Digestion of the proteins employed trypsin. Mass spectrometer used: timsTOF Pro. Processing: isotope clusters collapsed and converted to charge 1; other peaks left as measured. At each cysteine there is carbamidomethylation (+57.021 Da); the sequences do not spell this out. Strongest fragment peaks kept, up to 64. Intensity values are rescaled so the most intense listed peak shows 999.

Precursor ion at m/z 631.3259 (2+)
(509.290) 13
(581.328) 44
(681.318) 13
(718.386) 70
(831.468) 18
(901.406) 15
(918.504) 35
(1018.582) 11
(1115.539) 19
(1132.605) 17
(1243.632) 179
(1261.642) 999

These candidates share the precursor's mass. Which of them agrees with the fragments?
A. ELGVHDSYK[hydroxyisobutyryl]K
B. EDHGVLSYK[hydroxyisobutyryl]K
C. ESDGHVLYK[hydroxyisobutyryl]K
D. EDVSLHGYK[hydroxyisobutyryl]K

D
Match counts for b and y ions: 3 for A, 4 for B, 3 for C and 9 for D.

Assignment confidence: high
Peak labels:
581.328,y4
718.386,y5
831.468,y6
918.504,y7
509.290,y8++
1132.605,y9
681.318,b6
901.406,b8
1115.539,b9
1261.642,parent